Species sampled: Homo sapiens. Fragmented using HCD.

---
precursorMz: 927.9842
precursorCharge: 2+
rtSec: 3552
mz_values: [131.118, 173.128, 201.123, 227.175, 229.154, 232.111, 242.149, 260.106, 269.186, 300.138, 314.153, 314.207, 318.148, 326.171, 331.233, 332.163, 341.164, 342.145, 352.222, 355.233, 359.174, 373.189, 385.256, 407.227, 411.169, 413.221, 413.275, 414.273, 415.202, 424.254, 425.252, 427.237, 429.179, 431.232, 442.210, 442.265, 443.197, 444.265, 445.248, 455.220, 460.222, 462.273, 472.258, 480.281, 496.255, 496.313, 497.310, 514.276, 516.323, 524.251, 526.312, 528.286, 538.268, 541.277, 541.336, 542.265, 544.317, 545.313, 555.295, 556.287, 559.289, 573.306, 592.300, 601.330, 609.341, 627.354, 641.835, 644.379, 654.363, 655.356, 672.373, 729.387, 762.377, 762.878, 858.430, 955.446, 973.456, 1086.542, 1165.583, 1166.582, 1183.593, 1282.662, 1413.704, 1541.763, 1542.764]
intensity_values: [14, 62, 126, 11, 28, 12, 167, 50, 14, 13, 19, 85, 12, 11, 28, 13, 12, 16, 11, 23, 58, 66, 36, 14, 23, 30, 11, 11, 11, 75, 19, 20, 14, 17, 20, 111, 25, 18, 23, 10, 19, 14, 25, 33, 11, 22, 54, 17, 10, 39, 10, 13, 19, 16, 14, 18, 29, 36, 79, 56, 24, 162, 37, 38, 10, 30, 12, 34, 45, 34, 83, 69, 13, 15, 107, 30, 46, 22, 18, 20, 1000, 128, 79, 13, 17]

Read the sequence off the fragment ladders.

At charge 2+, a precursor m/z of 927.9842 gives a neutral mass of 1853.954 Da.

y ladder, starting at 19.018 for water plus a proton, read from the C-terminus:
y2 229.154: +210.136 = possibly L/I + P (order not shown)
y3 385.256: +156.102 = R
y5 601.330: +216.074 = possibly D + T, or E + S (order not shown)
y? 729.387: +128.057 = possibly Q, or A + G (order not shown)
y? 858.430: +129.043 = E
y? 973.456: +115.026 = D
y? 1086.542: +113.086 = L/I
y? 1282.662: +196.120 = possibly P + V (order not shown)
y? 1413.704: +131.042 = M
y? 1541.763: +128.059 = Q
MH+ exceeds the last y ion by 313.20, corresponding to an open gap

In the b series, reading runs from the N-terminus and begins at a proton (1.007):
b2 201.123: +200.116 = possibly L/I + S, or T + V (order not shown)
b3 314.207: +113.084 = L/I
b4 442.265: +128.058 = Q
b5 573.306: +131.041 = M
b6 672.373: +99.067 = V
b? 1183.593: +511.220 = an open gap

Joining the ladders at b 672.373 and y 1086.542: 97.05 = P
Joining the ladders at b 1183.593 and y 729.387: 57.01 = G
Joining the ladders at b 1183.593 and y 601.330: 71.05 = A

So far the sequence reads <gap 200.116>LQMVPLDEGA<gap 216.074>R<gap 210.136>, with masses in place of the unread parts. Mass does not tell L from I, so L stands for either.

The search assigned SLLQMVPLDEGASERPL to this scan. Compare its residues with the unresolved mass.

Gap 200.116 -> SL (200.116)
Gap 216.074 -> SE (216.075)
Gap 210.136 -> PL (210.137)
Peptide mass: 1853.956 Da (calculated).

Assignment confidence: confident, 99%
Annotation:
* 1183.59 = b11
* 242.15 = internal LQ
* 573.31 = b5
* 1282.66 = y12
* 201.12 = b2
* 442.27 = b4
* 858.43 = y8
* 314.21 = b3
* 672.37 = b6
* 1413.70 = y13
* 555.30 = b5-H2O
* 424.25 = b4-H2O
* 729.39 = y7
* 373.19 = internal LQM
* 173.13 = a2
* 359.17 = internal QMV
* 260.11 = internal QM
* 973.46 = y9
* 654.36 = b6-H2O
* 601.33 = y5
* 592.30 = y11++
* 385.26 = y3
* 545.31 = a5
* 644.38 = a6
* 955.45 = y9-H2O
* 229.15 = y2
* 472.26 = internal LQMV
* 355.23 = internal LLQ
* 1086.54 = y10
* 1166.58 = b11-NH3
* 1165.58 = b11-H2O
* 1542.76 = y14 13C
* 762.88 = y14-NH3++
* 762.38 = y14-H2O++
* 1541.76 = y14
* 641.84 = y12++
* 232.11 = internal QM-CO
* 326.17 = internal PLD
* 414.27 = a4
* 227.18 = internal LL